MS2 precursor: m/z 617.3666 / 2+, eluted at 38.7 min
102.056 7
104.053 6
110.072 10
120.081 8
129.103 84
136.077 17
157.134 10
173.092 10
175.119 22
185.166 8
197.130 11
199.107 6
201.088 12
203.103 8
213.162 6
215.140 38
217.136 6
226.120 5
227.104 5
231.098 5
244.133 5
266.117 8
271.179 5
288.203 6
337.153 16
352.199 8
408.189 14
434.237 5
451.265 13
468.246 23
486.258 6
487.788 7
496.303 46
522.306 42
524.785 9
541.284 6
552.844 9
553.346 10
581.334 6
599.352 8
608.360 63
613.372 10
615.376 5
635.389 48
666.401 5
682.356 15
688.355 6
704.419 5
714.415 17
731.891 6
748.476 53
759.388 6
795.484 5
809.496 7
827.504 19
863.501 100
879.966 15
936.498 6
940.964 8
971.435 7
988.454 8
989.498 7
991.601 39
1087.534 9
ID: EIKDLLAYLR [secure, 99%]
Modified residues: none
Elemental formula: C57H96N14O16
Error: +4.7 ppm
Precursor neutral mass: 1232.719 Da
Marked peaks:
- 175.119: y1+
- 288.203: y2+
- 451.265: y3+
- 522.306: y4+
- 635.389: y5+
- 748.476: y6+
- 863.501: y7+
- 991.601: y8+
- 496.303: y8++
- 552.844: y9++
- 486.258: b4+
- 271.179: y2-NH3+
- 434.237: y3-NH3+
- 487.788: y8-NH3++
- 468.246: b4-H2O+
- 581.334: b5-H2O+
- 102.056: a1+
- 215.140: a2+
- 608.360: p-H2O++
- 136.077: imm Y
- 553.346: y9++ 13C

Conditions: The sample originates from Desulfofundulus sp. TPOSR. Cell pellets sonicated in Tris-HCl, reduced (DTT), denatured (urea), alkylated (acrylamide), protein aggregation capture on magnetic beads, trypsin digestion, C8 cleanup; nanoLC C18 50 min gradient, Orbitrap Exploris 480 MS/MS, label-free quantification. Protein cleavage by trypsin. Spectra were acquired by HCD fragmentation; the instrument was Orbitrap Exploris 480.